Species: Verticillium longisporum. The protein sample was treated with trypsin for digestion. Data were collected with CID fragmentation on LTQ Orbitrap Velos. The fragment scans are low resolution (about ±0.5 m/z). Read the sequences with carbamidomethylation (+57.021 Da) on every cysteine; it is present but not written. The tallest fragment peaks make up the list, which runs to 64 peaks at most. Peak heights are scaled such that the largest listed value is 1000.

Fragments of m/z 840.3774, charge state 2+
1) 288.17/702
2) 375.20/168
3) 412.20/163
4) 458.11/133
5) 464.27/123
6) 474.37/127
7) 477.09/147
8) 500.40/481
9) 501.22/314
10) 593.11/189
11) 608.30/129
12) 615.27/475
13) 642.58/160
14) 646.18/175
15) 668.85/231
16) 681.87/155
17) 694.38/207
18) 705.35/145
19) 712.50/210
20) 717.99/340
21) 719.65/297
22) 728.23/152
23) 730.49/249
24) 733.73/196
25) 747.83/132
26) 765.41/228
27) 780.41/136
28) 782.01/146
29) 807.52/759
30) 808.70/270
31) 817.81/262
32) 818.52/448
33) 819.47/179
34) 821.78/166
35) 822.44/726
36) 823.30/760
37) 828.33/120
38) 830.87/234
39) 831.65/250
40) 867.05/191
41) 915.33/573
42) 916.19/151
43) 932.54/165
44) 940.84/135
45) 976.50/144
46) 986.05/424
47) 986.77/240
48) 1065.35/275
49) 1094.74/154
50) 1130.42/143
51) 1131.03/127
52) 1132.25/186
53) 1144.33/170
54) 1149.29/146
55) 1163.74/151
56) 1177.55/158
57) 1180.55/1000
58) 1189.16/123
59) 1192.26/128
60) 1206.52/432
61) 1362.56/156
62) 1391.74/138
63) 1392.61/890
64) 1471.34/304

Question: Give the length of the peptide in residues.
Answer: Peptide length = 15 residues.

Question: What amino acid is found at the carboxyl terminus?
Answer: Arginine, i.e. R.

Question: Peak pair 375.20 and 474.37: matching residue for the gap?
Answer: The spacing comes out at 99.17. That corresponds to valine (V), residue mass 99.07.

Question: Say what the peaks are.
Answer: y2 +IR = 288.17; y4 +PD = 500.40; y5 +D = 615.27; y6 +D = 730.49; y8 +AN = 915.33; y10 +YA = 1149.29; y11 +G = 1206.52; y13 +GV = 1362.56; y13^2 = 681.87; b3 +WMG = 375.20; b4 +V = 474.37; b6 +GY = 694.38; b7 +A = 765.41; b10 +AND = 1065.35; b11 +D = 1180.55; b13 +PD = 1392.61; b9-H2O = 932.54; parent-H2O^2 = 831.65; y8 M+1 = 916.19

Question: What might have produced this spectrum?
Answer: {"WMGVGYAANDDPDIR": "99%"}

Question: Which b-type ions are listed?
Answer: b3, b4, b6, b7, b10, b11 and b13.

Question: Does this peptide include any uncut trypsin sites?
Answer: No site was missed.

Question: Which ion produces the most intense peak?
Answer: The identity of the m/z 1180.55 peak is b11: the first 11 residues (WMGVGYAANDD), charge 1+.

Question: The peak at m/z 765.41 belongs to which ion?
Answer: The peak at m/z 765.41 is assigned to b7, which represents the first 7 residues (WMGVGYA), charge 1+.